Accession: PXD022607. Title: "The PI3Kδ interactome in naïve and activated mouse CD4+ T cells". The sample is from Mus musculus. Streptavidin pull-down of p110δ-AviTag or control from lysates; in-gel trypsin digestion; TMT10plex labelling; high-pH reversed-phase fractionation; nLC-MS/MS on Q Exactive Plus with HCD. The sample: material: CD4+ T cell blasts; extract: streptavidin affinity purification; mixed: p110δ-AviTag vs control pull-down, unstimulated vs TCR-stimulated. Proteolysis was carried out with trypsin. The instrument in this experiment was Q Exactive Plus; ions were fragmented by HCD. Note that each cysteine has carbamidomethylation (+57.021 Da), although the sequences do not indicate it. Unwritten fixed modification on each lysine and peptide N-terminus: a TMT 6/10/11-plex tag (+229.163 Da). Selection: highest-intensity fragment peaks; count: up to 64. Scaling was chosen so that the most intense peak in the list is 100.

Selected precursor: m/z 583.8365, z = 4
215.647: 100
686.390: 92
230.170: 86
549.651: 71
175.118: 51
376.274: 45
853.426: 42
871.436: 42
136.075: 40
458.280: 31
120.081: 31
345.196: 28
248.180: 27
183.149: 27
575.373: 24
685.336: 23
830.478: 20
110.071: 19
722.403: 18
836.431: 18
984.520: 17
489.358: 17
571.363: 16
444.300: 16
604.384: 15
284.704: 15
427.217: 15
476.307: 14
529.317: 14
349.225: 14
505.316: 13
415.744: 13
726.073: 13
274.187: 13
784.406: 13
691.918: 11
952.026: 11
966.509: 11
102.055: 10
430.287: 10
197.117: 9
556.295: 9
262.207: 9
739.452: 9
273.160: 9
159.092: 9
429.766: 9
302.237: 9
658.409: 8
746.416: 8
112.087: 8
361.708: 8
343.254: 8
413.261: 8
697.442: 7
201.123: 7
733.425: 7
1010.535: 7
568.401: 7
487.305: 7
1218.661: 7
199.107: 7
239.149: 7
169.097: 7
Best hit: DLLDPIKELYEDVRR (almost certain, 99%)
Elemental formula: C99[13C]8H176N24[15N]2O31
Mass error: -1.5 ppm
Matched intensity: 47%
Cleavages seen: 8 of 14
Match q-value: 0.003
Precursor neutral mass: 2331.317 Da
Residues the ladder does not order: P5-E8, L9-E11, V13-R14
Peak assignments: 102.055 = E immonium | 112.087 = R-NH3 immonium | 136.075 = Y immonium | 175.118 = y1 | 215.647 = y3^2 | 230.170 = whole tag | 273.160 = y4^2 | 345.196 = b1 | 413.261 = y3-NH3 | 430.287 = y3 | 458.280 = b2 | 549.651 = y11^3 | 568.401 = internal-PIK | 571.363 = b3 | 686.390 = b4 | 691.918 = b8^2 | 697.442 = internal-PIKE | 739.452 = b9-H2O^2 | 952.026 = b12^2